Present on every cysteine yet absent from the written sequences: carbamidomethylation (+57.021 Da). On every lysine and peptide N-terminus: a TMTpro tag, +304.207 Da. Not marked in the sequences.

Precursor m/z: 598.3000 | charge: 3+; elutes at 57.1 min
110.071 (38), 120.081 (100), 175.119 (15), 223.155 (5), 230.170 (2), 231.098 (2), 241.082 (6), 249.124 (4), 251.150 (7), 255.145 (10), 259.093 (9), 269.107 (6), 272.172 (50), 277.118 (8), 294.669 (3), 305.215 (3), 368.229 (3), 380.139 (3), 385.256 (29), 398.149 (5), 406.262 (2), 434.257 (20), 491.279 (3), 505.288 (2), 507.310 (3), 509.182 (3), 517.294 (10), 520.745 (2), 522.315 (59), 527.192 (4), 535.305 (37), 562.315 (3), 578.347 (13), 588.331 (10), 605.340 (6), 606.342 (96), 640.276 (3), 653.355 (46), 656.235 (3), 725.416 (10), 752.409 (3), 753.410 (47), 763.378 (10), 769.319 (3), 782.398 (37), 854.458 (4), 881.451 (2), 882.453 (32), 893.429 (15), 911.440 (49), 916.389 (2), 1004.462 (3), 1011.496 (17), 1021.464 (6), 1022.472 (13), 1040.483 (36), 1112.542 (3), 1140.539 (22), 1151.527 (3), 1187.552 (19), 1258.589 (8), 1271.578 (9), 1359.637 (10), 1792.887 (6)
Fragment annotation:
ion	m/z
Imm-H	110.071
Imm-F	120.081
y(1)	175.119
int(HL-CO)	223.155
int(EE-CO)	231.098
int(EE-H2O)	241.082
int(FE-CO)	249.124
int(HL)	251.150
y(2)-NH3	255.145
int(EE)	259.093
int(MH)	269.107
y(2)	272.172
int(FE)	277.118
tag ion	305.215
y(3)-NH3	368.229
int(EMH-H2O)	380.139
y(3)	385.256
int(EMH)	398.149
a(1)	406.262
b(1)	434.257
y(4)-NH3	505.288
a(2)	507.310
b(2)-H2O	517.294
y(8)++	520.745
y(4)	522.315
int(EEMH)	527.192
b(2)	535.305
a(3)	578.347
b(3)-H2O	588.331
b(3)	606.342
y(5)	653.355
a(4)	725.416
b(4)	753.410
y(6)	782.398
a(5)	854.458
b(5)	882.453
y(7)-H2O	893.429
y(7)	911.440
b(6)	1011.496
y(8)-H2O	1022.472
y(8)	1040.483
a(7)	1112.542
b(7)	1140.539
y(9)	1187.552
y(10)	1258.589
b(8)	1271.578
y(11)	1359.637
prec	1792.887
Likeliest peptide: ETAFEEEMHLPR (0.99)
Mods: only the fixed ones
Monoisotopic mass: 1791.8786 Da
Mass error: -0.3 ppm
Matched intensity: 94%
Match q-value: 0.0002
Precursor neutral mass: 1791.878 Da

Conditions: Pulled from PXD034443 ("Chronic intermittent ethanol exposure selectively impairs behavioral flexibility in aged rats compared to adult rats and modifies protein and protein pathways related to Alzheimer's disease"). The material is from Rattus norvegicus. Sample conditions: material: hippocampus; time: aged (70 weeks old at start); tmt mix: ethanol gavage and water gavage rats; fraction: 9. Digestion enzyme: trypsin. The instrument was Q Exactive HF.